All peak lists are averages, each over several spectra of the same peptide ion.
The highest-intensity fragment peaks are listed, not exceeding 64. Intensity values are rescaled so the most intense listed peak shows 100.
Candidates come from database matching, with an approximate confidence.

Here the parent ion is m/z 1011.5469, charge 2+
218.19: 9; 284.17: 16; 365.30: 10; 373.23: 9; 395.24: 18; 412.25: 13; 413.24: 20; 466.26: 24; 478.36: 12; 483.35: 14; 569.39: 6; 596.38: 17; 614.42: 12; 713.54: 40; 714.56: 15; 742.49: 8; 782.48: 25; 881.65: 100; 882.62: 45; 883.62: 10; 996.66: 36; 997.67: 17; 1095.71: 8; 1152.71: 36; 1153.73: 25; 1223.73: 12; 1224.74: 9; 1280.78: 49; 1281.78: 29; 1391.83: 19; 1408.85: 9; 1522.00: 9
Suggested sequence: QATEALQGAGVDPAPVLSVAK
Confidence: almost certain
PTMs: none | Formula: C88H148N24O30 | Monoisotopic mass: 2021.0793 Da | Share of listed intensity explained: 87% | Bond coverage: 10 of 20 | Protein's organism: Zea mays | Residues whose order the peaks leave open: Q1-A5, P13-A14, P15-V19, A20-K21
What each peak is:
218.19: 9 (y2); 284.17: 16 (b3-17); 365.30: 10 (unassigned); 373.23: 9 (unassigned); 395.24: 18 (unassigned); 412.25: 13 (b4-18); 413.24: 20 (b4-17); 466.26: 24 (unassigned); 478.36: 12 (unassigned); 483.35: 14 (b5-18); 569.39: 6 (unassigned); 596.38: 17 (b6-18); 614.42: 12 (b6); 713.54: 40 (y7); 714.56: 15 (y7+i); 742.49: 8 (b7); 782.48: 25 (b8-17); 881.65: 100 (y9); 882.62: 45 (y9+i); 883.62: 10 (unassigned); 996.66: 36 (y10); 997.67: 17 (y10+i); 1095.71: 8 (y11); 1152.71: 36 (y12); 1153.73: 25 (y12+i); 1223.73: 12 (y13); 1224.74: 9 (y13+i); 1280.78: 49 (y14); 1281.78: 29 (y14+i); 1391.83: 19 (y15-17); 1408.85: 9 (y15); 1522.00: 9 (y16)

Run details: The sample was prepared from Zea mays. Peptides were fragmented with HCD. Fragment m/z values are accurate only to about 0.5.